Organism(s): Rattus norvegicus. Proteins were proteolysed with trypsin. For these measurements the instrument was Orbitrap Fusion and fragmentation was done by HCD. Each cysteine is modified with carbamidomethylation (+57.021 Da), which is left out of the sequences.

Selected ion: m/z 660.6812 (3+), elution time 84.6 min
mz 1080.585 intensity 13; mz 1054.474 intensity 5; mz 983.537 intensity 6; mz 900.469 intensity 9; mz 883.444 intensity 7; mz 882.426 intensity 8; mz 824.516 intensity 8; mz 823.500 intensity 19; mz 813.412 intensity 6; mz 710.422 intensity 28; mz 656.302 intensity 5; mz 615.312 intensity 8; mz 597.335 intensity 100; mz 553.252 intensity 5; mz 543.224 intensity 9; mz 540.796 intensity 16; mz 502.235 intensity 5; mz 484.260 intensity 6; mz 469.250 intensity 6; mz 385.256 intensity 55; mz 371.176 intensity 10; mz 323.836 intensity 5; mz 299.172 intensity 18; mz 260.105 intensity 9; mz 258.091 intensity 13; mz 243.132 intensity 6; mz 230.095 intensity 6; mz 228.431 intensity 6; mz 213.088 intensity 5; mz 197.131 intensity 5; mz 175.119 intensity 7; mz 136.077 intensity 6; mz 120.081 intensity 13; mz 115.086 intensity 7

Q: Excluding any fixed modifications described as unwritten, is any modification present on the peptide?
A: No.

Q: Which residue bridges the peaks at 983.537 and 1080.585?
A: Observed 97.048, residue mass 97.053, matched to proline (P).

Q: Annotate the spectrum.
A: y1 = 175.119, PD internal = 213.088, PC-CO internal = 230.095, IE internal = 243.132, PC internal = 258.091, b2 = 260.105, y5²⁺ = 299.172, PCL internal = 371.176, y3 = 385.256, b4-NH3 = 469.250, PCLL internal = 484.260, y9²⁺ = 540.796, PTSPC internal = 543.224, y5 = 597.335, b5 = 615.312, PTSPCL internal = 656.302, y6 = 710.422, b7 = 813.412, y7 = 823.500, b8-H2O = 882.426, y8 = 983.537, y9 = 1080.585

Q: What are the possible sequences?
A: QMIIEPTSPCLLPDPLR (secure, 99%)

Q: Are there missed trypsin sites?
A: None were missed.

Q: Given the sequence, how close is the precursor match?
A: -0.1 ppm, based on a calculated m/z of 660.6813.

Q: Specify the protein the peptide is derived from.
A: Mitochondrial import inner membrane translocase subunit TIM50 (Timm50, D3ZJX5), residues 125 to 141.

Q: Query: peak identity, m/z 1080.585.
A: The signal at m/z 1080.585 is annotated y9: the last 9 residues (PCLLPDPLR), charge 1+.